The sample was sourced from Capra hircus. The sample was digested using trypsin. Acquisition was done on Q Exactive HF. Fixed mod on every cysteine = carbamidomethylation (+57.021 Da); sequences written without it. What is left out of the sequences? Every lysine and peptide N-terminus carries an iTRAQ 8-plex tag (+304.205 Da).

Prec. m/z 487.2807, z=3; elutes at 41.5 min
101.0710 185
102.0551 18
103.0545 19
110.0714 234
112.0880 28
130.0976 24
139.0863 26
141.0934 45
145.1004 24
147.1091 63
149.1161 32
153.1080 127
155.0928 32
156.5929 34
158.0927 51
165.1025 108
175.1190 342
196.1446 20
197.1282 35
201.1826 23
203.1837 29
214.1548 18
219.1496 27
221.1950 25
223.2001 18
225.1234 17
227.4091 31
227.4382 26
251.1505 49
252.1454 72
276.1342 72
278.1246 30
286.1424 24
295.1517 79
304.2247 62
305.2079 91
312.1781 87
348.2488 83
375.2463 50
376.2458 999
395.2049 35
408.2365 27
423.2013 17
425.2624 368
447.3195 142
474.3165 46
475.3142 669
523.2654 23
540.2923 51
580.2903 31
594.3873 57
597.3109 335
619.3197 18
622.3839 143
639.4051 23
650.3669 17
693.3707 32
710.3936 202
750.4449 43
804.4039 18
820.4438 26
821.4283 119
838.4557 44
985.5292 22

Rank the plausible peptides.
- AVFQLGDLHR	0.99

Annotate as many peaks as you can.
376.2458: b1
475.3142: b2
425.2624: y3
175.1190: y1
597.3109: y5
110.0714: imm. H
710.3936: y6
101.0710: imm. Q
622.3839: b3
447.3195: a2
821.4283: y7-NH3
312.1781: y2
295.1517: y2-NH3
276.1342: internal FQ
594.3873: a3
158.0927: y1-NH3
540.2923: y4
251.1505: internal LH
838.4557: y7
750.4449: b4
156.5929: y2 2+
693.3707: y6-NH3
580.2903: y5-NH3
112.0880: imm. R-NH3
408.2365: y3-NH3
820.4438: y7-H2O
286.1424: internal LGD
523.2654: y4-NH3
985.5292: y8
423.2013: internal GDLH

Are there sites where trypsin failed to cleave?
Count: 0.

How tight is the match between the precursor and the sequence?
Against the calculated m/z of 487.2823, the error is -3.2 ppm.

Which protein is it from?
procollagen-proline 4-dioxygenase (A0A8C2SE71), residues 341 to 350 (not unique: other genes encoding it, 5).